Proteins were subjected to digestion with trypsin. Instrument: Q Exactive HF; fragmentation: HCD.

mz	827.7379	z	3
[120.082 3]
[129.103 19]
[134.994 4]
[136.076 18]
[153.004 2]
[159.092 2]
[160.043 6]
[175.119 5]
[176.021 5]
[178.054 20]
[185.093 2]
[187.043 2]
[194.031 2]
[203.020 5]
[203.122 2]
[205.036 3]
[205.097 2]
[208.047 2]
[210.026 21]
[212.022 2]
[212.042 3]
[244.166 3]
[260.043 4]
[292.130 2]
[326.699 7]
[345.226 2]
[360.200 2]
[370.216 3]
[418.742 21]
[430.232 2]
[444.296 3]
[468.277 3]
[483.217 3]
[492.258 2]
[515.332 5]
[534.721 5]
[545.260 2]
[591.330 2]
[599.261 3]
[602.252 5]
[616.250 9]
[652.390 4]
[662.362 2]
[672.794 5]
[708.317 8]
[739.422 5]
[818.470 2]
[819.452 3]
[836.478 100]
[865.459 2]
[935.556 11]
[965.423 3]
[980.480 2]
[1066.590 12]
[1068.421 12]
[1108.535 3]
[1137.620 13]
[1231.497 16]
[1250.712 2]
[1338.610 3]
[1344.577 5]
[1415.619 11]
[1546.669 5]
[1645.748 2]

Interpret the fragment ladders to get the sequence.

The precursor ion (m/z 827.7379, charge 3+) has a neutral mass of 2480.192 Da.

y series read C-terminus first; origin at water plus a proton (19.018):
y1 175.119: +156.101 = R
y3 345.226: +170.107 = a gap that could be A + V, or G + L/I
y4 444.296: +99.070 = V
y5 515.332: +71.036 = A
y6 652.390: +137.058 = H
y7 739.422: +87.032 = S
y8 836.478: +97.056 = P
y9 935.556: +99.078 = V
y10 1066.590: +131.034 = M
y11 1137.620: +71.030 = A
y12 1250.712: +113.092 = L/I
Taking the last y ion from MH+ leaves 1230.49 = a gap, not read here

b ladder from the N-terminus, baseline proton = 1.007:
b ion 430.232: +429.225 = a gap, not read here
b ion 545.260: +115.028 = D
b ion 708.317: +163.057 = Y
b ion 965.423: +257.106 = a gap that could be A + W, or E + Q
b ion 1068.421: +102.998 = C
b ion 1231.497: +163.076 = Y
b ion 1344.577: +113.080 = L/I
b ion 1415.619: +71.042 = A
b ion 1546.669: +131.050 = M
b ion 1645.748: +99.079 = V

Partial sequence: [429.225 Da]DY[257.106 Da]CYLAMVPSHAV[170.107 Da]R. Each L may be isoleucine.

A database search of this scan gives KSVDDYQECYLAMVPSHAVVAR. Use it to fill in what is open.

429.225: KSVD, 429.222 by calculation
257.106: QE, 257.101 by calculation
170.107: VA, 170.106 by calculation
Total: 2480.183 Da calculated, 2480.192 Da from the precursor.

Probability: 99%
Peak identities: {"y8": 836.478, "y8^2": 418.742, "imm Y": 136.076, "b10": 1231.497, "y11": 1137.620, "y10": 1066.590, "b9": 1068.421, "y9": 935.556, "b12": 1415.619, "b10^2": 616.250, "b6": 708.317, "y6^2": 326.699, "b13": 1546.669, "y7": 739.422, "b11^2": 672.794, "y1": 175.119, "y5": 515.332, "b11": 1344.577, "b9^2": 534.721, "y6": 652.390, "y4": 444.296, "b8": 965.423, "b8^2": 483.217, "y9^2": 468.277, "y7^2": 370.216, "y8-NH3": 819.452, "b4": 430.232, "b14": 1645.748, "y12": 1250.712, "b5": 545.260, "y3": 345.226, "PSHAVV internal": 591.330, "PS internal": 185.093, "PSHAV internal": 492.258, "YQ internal": 292.130, "y8-H2O": 818.470}